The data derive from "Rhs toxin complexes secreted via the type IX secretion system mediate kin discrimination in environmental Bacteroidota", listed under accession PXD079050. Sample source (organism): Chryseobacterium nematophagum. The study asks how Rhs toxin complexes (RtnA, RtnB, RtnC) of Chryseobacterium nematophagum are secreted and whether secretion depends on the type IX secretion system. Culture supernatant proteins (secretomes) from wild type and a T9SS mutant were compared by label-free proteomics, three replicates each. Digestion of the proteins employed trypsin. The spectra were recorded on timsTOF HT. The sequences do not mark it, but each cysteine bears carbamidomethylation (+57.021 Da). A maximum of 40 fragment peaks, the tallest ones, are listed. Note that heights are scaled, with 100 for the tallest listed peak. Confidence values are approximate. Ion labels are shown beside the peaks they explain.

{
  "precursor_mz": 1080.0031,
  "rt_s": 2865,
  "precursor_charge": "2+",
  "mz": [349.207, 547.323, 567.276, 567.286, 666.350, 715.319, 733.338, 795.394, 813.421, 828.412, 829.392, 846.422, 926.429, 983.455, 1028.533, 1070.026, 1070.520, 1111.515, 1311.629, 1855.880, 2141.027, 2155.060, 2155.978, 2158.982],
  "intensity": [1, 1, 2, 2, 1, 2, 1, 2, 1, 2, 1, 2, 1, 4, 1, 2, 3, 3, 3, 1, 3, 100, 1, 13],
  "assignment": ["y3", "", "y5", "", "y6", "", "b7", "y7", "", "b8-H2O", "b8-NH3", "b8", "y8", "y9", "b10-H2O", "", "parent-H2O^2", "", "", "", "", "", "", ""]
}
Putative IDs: {"TTVTDNTLSLQ(deam)GMEVSMTTK at M+1": "85%"}
Modified residues: deamidation on Q11
Elemental formula: C88H152N22O36S2
Calculated monoisotopic mass: 2157.0181 Da
Intensity explained: 14%
Bond coverage: 8 of 19
Measured neutral mass: 2157.992 Da (M+1 peak)
Residues the ladder does not order: T1-T7, S9-Q11, S16-M17, T18-K20